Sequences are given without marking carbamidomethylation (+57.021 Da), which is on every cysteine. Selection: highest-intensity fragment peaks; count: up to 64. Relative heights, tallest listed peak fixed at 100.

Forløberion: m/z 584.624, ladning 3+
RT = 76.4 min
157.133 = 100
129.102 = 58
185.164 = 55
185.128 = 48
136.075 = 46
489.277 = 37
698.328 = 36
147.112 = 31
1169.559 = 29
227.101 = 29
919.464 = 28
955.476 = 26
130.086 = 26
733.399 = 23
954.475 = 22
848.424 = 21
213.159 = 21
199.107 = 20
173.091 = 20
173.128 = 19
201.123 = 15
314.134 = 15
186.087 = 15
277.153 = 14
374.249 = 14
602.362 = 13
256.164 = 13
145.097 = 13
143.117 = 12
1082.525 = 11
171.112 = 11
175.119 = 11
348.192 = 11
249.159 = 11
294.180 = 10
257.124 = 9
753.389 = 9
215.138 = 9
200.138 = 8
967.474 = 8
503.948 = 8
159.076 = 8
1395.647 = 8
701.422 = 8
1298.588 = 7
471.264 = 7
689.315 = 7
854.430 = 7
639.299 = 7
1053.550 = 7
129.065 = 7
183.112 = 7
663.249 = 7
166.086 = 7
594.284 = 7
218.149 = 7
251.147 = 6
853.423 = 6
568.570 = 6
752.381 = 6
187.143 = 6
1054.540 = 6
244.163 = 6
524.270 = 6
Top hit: AIATPESYADMLDRAK
Confidence: 0.50
Runners-up: AIATPESYADMIDRAK (0.50)
Precursor neutral mass: 1750.850 Da
Peak assignments, assuming the first: a2 = 157.133, y1-H2O = 129.102, b2 = 185.128, immonium Y = 136.075, y4 = 489.277, y12^2 = 698.328, y1 = 147.112, y10 = 1169.559, internal PE = 227.101, y8 = 919.464, y1-NH3 = 130.086, y6 = 733.399, y7 = 848.424, internal TP = 199.107, internal AT = 173.091, y2-NH3 = 201.123, internal PES = 314.134, y3 = 374.249, y5 = 602.362, b3 = 256.164, internal AT-CO = 145.097, y9 = 1082.525, internal TP-CO = 171.112, y2-H2O = 200.138, y12 = 1395.647, y11 = 1298.588, y4-H2O = 471.264, y2 = 218.149

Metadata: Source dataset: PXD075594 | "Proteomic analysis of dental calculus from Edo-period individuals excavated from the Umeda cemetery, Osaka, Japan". Sample details: organism: Homo sapiens; material: dental calculus (archaeological). Proteins were cut into peptides with trypsin. Fragmentation by HCD; spectra measured on Q Exactive Plus.